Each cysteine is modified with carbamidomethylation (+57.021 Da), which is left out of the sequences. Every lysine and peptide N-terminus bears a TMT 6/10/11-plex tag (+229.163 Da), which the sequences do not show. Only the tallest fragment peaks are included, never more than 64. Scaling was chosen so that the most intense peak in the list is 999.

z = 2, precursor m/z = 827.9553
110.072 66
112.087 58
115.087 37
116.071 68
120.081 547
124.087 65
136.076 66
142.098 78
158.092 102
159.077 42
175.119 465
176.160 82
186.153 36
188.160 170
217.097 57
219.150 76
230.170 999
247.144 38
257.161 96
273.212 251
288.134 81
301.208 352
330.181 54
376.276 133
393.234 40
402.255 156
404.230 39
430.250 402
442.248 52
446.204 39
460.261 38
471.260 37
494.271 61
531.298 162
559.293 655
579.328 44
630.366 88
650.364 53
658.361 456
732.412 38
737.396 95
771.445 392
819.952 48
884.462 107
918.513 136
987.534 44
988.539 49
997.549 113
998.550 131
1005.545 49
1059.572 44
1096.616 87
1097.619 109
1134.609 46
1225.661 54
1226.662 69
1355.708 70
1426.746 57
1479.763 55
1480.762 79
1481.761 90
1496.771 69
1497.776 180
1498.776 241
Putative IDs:
1. AEEVLFSAGTFVR, probability 0.99
Formula: C73[13C]4H120N17[15N]O22
Mass error: +1.9 ppm
Cleavages seen: 9 of 12
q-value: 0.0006
Source protein: Retinoic acid receptor responder protein 2 (Rarres2, Q9DD06)
Protein positions: 57-69
Observed mass: 1653.896 Da
Peak assignments: intact tag (230.170), b3 (559.293), imm. F (120.081), y1 (175.119), b4 (658.361), b2 (430.250), b5 (771.445), b1 (301.208), a1 (273.212), a3 (531.298), a2 (402.255), b6 (918.513), y9 M+1 (998.550), y9 (997.549), y10 M+1 (1097.619), y8 (884.462), y1-NH3 (158.092), y2-NH3 (257.161), y7 (737.396), a4 (630.366), y10 (1096.616), FV-CO internal (219.150), y11 M+1 (1226.662), imm. R-NH3 (112.087), y11 (1225.661), y6 (650.364), b7-H2O M+1 (988.539), b7 (1005.545), y5 (579.328), b7-H2O (987.534), SA internal (159.077), y3-NH3 (404.230), FV internal (247.144)

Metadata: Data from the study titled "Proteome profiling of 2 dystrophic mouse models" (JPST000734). The sample was prepared from Mus musculus. The sample: strain: C57BL/6 background; material: tibialis anterior muscle; health: mixed: healthy and Duchenne muscular dystrophy models; time: 80 weeks of age; multiplexed genotypes: wild type, mdx, mdx52 (3 mice each); fraction: IEF fraction 46. Proteolytic enzyme: trypsin. Tandem mass spectra were obtained on Q Exactive by means of HCD fragmentation.